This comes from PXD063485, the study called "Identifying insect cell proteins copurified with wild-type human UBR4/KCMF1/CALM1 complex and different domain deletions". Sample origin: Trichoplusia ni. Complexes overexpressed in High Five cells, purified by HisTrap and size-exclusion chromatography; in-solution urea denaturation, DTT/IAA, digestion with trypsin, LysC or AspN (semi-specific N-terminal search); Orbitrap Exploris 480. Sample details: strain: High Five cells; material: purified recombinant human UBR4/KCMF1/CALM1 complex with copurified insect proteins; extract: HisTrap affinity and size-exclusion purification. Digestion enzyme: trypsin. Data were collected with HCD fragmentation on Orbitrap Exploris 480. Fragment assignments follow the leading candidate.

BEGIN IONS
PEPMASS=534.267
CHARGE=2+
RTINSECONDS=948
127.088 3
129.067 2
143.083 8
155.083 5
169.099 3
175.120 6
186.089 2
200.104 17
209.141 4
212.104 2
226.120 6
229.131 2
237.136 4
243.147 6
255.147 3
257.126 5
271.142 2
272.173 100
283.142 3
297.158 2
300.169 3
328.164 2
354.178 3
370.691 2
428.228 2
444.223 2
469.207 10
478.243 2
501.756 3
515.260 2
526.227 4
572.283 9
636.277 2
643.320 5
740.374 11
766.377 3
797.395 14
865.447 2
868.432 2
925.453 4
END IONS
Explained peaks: 175.12 y1 +R; 272.17 y2 +P; 444.22 y4 +GD; 515.26 y5 +A; 572.28 y6 +G; 643.32 y7 +A; 740.37 y8 +P; 370.69 y8++; 797.40 y9 +G; 868.43 y10 +A; 925.45 y11 +G; 143.08 b2 +AA; 200.10 b3 +G; 271.14 b4 +A; 328.16 b5 +G; 255.15 y2-NH3; 478.24 b7-H2O; 243.15 a4; 300.17 a5; 127.09 internal-GP-CO; 129.07 internal-AG; 155.08 internal-GP; 169.10 internal-PA; 186.09 internal-GAG; 226.12 internal-AGP; 257.13 internal-AGAG; 283.14 internal-GAGP; 297.16 internal-AGPA; 354.18 internal-PAGAG; 469.21 internal-PAGAGD
Sequence: AAGAGPAGAGDPR - secure, 99%
Formula: C43H70N16O16
Calculated monoisotopic mass: 1066.5156 Da
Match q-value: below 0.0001
Protein: E3 ubiquitin-protein ligase (LOC113498820, A0A7E5W2M6)